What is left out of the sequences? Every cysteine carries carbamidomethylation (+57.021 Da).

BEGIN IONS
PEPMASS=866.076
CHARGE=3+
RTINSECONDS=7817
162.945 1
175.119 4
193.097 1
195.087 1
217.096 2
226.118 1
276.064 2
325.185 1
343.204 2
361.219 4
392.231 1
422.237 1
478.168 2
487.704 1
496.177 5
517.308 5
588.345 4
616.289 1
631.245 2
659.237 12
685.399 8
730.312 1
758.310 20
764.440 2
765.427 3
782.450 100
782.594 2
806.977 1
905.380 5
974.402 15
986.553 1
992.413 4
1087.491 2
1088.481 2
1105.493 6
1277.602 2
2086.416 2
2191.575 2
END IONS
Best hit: HGGEDYVFSLLTGYCDPPAGVSVR
Certainty: almost certain, 99%
Mods: only the fixed ones
Chemical formula: C115H170N30O37S
Theoretical neutral mass: 2595.2064 Da
Share of listed intensity explained: 93%
Bonds covered: 14 of 23
Order not shown by the fragments: H1-G2, G3-D5, L11-T12, G13-D16, G20-V21, S22-V23
Fragment ions:
175.119	y1 +R
361.219	y3 +SV
517.308	y5 +GV
588.345	y6 +A
685.399	y7 +P
343.204	y7²⁺
782.450	y8 +P
1277.602	y12
195.087	b2 +HG
496.177	b5 +GED
659.237	b6 +Y
758.310	b7 +V
905.380	b8 +F
992.413	b9 +S
1105.493	b10 +L
764.440	y8-H2O
765.427	y8-NH3
478.168	b5-H2O
974.402	b9-H2O
487.704	b9-H2O²⁺
1087.491	b10-H2O
631.245	a6
730.312	a7
226.118	PAG internal
276.064	CD internal
325.185	PAGV internal
422.237	PPAGV internal

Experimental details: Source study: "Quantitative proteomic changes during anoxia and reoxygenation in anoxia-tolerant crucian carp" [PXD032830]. Experimental condition: organism: Carassius carassius. Proteins were digested with trypsin. The measurements were made on Q Exactive.